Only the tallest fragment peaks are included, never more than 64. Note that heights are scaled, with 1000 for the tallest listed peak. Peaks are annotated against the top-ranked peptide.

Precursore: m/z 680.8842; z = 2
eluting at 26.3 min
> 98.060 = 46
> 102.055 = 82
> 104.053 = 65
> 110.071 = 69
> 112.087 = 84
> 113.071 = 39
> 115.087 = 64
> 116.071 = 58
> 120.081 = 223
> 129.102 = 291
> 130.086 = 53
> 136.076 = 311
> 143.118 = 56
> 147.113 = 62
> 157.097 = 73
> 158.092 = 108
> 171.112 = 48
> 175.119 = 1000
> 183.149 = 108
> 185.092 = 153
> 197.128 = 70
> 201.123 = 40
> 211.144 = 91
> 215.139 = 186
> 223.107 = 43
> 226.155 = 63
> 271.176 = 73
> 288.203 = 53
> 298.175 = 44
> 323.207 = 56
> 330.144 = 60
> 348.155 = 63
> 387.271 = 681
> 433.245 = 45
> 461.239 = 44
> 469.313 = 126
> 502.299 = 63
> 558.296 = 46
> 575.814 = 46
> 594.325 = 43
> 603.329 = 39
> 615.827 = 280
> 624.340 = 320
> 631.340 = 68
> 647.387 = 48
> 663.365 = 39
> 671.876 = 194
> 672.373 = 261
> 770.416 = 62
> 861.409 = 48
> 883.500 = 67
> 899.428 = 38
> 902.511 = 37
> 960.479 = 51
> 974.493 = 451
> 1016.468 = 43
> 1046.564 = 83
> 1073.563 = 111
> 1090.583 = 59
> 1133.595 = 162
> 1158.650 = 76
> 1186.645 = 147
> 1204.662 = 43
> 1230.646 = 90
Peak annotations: 175.12 = y1 +R; 288.20 = y2 +L; 387.27 = y3 +V; 502.30 = y4 +D; 631.34 = y5 +E; 575.81 = y9 2+; 624.34 = y10 2+ +P; 211.14 = b2 +IP; 298.18 = b3 +S; 461.24 = b4 +Y; 974.49 = b8; 1073.56 = b9 +V; 1186.65 = b10 +L; 158.09 = y1-NH3; 271.18 = y2-NH3; 770.42 = y6-NH3; 883.50 = y7-NH3; 1046.56 = y8-NH3; 1133.60 = y9-NH3; 1230.65 = y10-NH3; 615.83 = y10-NH3 2+; 183.15 = a2; 433.25 = a4; 1158.65 = a10; 671.88 = prec-H2O 2+; 672.37 = prec-NH3 2+; 157.10 = int PS-CO; 185.09 = int PS; 330.14 = int PSY-H2O; 348.16 = int PSY; 102.06 = Imm-E; 112.09 = Imm-R-NH3; 136.08 = Imm-Y
Putative peptide: IPSYIREDVLR
Confidence: firm
Mods: none | Chemical formula: C61H101N17O18 | Calculated mass: 1359.7510 Da | Precursor error: +2.1 ppm | Intensity explained: 72% | Bonds covered: 9 of 10 | Residues whose order the peaks leave open: I5-R6

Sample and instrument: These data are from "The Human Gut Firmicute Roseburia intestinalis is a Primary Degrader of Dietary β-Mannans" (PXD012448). Species: Roseburia intestinalis L1-82. Sample details: strain: L1-82; genome: PRJNA30005; medium: YCFA with 0.5% glucose; time: mid-exponential phase. Proteins were digested with trypsin. Run on Q Exactive, fragmented with HCD.